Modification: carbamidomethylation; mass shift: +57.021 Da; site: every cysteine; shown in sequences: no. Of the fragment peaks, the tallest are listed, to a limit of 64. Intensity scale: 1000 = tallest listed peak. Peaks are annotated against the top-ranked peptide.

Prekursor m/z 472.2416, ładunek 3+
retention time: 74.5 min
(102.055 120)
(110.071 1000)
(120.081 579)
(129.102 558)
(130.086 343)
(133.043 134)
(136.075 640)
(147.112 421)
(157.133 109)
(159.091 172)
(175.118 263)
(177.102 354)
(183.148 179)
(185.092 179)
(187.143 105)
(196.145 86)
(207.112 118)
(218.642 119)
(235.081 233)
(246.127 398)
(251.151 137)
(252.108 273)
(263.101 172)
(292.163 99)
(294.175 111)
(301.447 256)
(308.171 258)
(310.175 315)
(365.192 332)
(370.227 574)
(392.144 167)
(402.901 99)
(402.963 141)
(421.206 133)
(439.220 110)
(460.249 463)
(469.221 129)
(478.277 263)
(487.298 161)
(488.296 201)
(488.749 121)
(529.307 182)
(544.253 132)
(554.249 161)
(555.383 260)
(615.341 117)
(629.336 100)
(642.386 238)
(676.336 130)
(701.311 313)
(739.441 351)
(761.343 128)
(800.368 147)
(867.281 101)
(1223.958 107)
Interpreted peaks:
147.112,y1
310.175,y2
439.220,y3
554.249,y4
701.311,y5
469.221,y7²⁺
252.108,b2
365.192,b3
478.277,b4
615.341,b5
308.171,b5²⁺
488.749,b8²⁺
129.102,y1-H2O
130.086,y1-NH3
292.163,y2-H2O
421.206,y3-H2O
235.081,b2-NH3
251.151,HL internal
263.101,FD internal
392.144,FDE internal
102.055,imm E
110.071,imm H
120.081,imm F
136.075,imm Y
Likeliest peptide: NHLLHVFDEYK 99%
Theoretical neutral mass: 1413.7041 Da
Precursor error: -0.8 ppm
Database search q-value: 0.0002
Neutral mass: 1413.703 Da
Order not shown by the fragments: N1-H2

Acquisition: Species: Sus scrofa domesticus. Digestion of the proteins employed trypsin. Fragmentation by HCD; spectra measured on Q Exactive HF.